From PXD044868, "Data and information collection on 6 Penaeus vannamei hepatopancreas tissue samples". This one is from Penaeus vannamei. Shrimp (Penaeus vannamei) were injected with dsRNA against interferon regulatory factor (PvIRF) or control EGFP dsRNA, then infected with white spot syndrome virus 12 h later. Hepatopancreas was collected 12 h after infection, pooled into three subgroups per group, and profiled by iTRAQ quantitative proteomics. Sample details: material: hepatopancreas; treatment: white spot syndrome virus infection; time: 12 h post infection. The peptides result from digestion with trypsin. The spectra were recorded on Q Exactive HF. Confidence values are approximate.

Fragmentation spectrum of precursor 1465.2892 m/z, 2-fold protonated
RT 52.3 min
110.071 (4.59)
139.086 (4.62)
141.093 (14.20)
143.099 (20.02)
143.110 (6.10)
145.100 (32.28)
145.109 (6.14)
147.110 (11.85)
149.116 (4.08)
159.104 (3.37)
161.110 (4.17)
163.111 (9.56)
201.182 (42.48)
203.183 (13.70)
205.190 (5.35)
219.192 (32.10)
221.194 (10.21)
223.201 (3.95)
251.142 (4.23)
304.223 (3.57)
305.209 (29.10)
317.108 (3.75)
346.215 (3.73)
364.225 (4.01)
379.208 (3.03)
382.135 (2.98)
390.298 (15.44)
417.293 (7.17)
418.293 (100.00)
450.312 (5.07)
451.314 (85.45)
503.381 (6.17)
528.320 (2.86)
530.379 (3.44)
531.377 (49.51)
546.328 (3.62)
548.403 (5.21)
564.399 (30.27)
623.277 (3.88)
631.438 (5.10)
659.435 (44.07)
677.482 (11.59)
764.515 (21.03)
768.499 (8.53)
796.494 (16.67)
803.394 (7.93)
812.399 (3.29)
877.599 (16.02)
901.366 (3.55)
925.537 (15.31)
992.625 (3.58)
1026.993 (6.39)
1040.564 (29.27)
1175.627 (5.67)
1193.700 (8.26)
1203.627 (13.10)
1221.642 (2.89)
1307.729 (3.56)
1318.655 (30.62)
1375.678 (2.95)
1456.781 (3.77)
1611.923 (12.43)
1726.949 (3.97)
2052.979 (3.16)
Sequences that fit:
* [+304.2054]-IIQHEDYN[+0.9840]GFTISNDISLLK[+304.2054] (low)
* [+304.2054]-IIQHEDYN[+0.9840]GFTLSNDISLLK[+304.2054] (low)
Neutral mass: 2928.564 Da
Fragment assignments (first sequence):
110.071 (4.59) = immonium H
139.086 (4.62) = none
141.093 (14.20) = none
143.099 (20.02) = none
143.110 (6.10) = none
145.100 (32.28) = none
145.109 (6.14) = none
147.110 (11.85) = none
149.116 (4.08) = none
159.104 (3.37) = none
161.110 (4.17) = none
163.111 (9.56) = none
201.182 (42.48) = none
203.183 (13.70) = none
205.190 (5.35) = none
219.192 (32.10) = none
221.194 (10.21) = none
223.201 (3.95) = none
251.142 (4.23) = none
304.223 (3.57) = none
305.209 (29.10) = none
317.108 (3.75) = int. SND
346.215 (3.73) = none
364.225 (4.01) = none
379.208 (3.03) = int. IQH
382.135 (2.98) = int. HED
390.298 (15.44) = a1
417.293 (7.17) = none
418.293 (100.00) = b1
450.312 (5.07) = none
451.314 (85.45) = y1
503.381 (6.17) = a2
528.320 (2.86) = none
530.379 (3.44) = none
531.377 (49.51) = b2
546.328 (3.62) = none
548.403 (5.21) = none
564.399 (30.27) = y2
623.277 (3.88) = none
631.438 (5.10) = a3
659.435 (44.07) = b3
677.482 (11.59) = y3
764.515 (21.03) = y4
768.499 (8.53) = a4
796.494 (16.67) = b4
803.394 (7.93) = b11-18(2+)
812.399 (3.29) = b11(2+)
877.599 (16.02) = y5
901.366 (3.55) = none
925.537 (15.31) = b5
992.625 (3.58) = y6
1026.993 (6.39) = b15(2+)
1040.564 (29.27) = b6
1175.627 (5.67) = a7
1193.700 (8.26) = y8
1203.627 (13.10) = b7
1221.642 (2.89) = none
1307.729 (3.56) = none
1318.655 (30.62) = b8
1375.678 (2.95) = b9
1456.781 (3.77) = prec-17(2+)
1611.923 (12.43) = y12
1726.949 (3.97) = y13
2052.979 (3.16) = b15